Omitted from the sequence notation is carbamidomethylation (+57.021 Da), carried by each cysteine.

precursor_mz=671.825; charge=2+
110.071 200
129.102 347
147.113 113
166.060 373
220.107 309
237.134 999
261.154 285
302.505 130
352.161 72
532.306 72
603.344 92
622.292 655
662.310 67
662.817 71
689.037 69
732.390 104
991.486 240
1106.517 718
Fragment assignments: {"y1": 147.113, "y3": 261.154, "y6": 532.306, "y7": 603.344, "y8": 732.390, "y10": 991.486, "y11": 1106.517, "y12^2": 622.292, "b2": 237.134, "b3": 352.161, "y1-H2O": 129.102, "precursor-H2O^2": 662.817, "imm. H": 110.071}
Interpretation: VHDCVEAGTLGGK
How sure: near certain, 99%
Modified residues: only the fixed ones
Molecular formula: C55H91N17O20S
Monoisotopic mass: 1341.6347 Da
Matched intensity: 81%
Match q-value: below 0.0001
Measured neutral mass: 1341.635 Da

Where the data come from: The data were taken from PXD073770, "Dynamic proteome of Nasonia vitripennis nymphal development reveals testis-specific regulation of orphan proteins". Sample from Nasonia vitripennis. Digested with trypsin. Run on Q Exactive HF.